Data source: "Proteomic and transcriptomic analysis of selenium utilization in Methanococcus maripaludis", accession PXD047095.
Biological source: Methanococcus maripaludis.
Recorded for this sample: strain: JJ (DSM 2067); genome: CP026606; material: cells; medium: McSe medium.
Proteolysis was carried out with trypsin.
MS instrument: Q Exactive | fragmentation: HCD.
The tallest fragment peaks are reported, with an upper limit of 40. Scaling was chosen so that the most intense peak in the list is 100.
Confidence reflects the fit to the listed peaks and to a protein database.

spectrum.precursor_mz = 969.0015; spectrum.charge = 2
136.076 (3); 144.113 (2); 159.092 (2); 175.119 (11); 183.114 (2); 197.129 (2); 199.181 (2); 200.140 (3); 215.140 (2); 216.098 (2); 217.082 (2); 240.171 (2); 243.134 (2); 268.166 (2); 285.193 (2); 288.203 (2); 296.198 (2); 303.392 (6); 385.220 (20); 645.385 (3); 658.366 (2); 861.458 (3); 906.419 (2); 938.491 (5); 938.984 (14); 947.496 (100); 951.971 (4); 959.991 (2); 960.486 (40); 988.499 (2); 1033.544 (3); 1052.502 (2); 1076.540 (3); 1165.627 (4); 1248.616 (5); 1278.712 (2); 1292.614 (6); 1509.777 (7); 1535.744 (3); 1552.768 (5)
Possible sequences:
1. RIDGTIFSGESEWK[+43.0058]LR (0.40)
Measured neutral mass: 1935.988 Da
Fragment matches: 175.119 y1, 288.203 y2, 645.385 y4, 861.458 y6, 1552.768 y13, 385.220 b3, 947.496 b9, 1076.540 b10, 1292.614 b12, 1535.744 y13-NH3, 959.991 prec-H2O++, 960.486 prec-NH3++, 197.129 internal-TI-H2O, 215.140 internal-TI, 217.082 internal-ES, 285.193 internal-K[+43.0058]L, 159.092 imm. W